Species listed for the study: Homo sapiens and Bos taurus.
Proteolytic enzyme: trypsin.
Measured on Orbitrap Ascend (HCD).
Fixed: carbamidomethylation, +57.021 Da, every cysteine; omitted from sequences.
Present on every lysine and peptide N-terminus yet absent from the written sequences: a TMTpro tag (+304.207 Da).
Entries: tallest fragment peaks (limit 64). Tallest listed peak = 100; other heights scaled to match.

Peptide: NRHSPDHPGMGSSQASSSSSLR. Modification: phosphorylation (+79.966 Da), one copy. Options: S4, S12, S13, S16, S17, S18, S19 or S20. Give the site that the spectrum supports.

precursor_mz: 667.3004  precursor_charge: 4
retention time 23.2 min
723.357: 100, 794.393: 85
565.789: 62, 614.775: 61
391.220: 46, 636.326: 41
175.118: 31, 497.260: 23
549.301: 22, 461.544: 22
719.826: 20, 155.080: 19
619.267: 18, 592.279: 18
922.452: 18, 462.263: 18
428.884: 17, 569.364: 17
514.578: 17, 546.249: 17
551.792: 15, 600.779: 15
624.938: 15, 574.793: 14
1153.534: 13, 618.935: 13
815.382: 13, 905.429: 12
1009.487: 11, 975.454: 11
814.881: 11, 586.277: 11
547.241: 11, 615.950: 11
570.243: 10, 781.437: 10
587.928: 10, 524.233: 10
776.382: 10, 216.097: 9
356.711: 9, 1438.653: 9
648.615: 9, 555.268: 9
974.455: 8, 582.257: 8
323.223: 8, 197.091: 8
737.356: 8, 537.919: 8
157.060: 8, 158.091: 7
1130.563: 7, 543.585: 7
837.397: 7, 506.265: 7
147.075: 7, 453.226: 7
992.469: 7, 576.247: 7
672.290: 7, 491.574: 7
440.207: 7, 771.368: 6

Compatible with b9+++ at 461.544, b7++ at 614.775 and y15++ at 719.826: S4. Not compatible: S12. The observation of b9+++ at 461.544, b7++ at 614.775 and y15++ at 719.826 is consistent with S4 and inconsistent with S13. Fits S4, not S16: b7++ at 614.775, y7 at 723.357 and y8 at 794.393. site: S4 | peptide: NRHS(ph)PDHPGMGSSQASSSSSLR.

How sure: confident
Peak labels: y1 = 175.118, y4 = 462.263, y5 = 549.301, y6 = 636.326, y7 = 723.357, y8 = 794.393, y9 = 922.452, y10 = 1009.487, y12 = 1153.534, y15 = 1438.653, y15++ = 719.826, b3++ = 356.711, b4++ = 440.207, b6++ = 546.249, b7++ = 614.775, b9+++ = 461.544, b11+++ = 524.233, b13+++ = 582.257, b14+++ = 624.938, b15+++ = 648.615, y1-NH3 = 158.091, y8-H2O = 776.382, y9-NH3 = 905.429, y10-NH3 = 992.469, b4-H3PO4 = 781.437, b4-H3PO4++ = 391.220, b6-H3PO4++ = 497.260, b7-H3PO4 = 1130.563, b7-H3PO4++ = 565.789, internal PG = 155.080, internal SQ = 216.097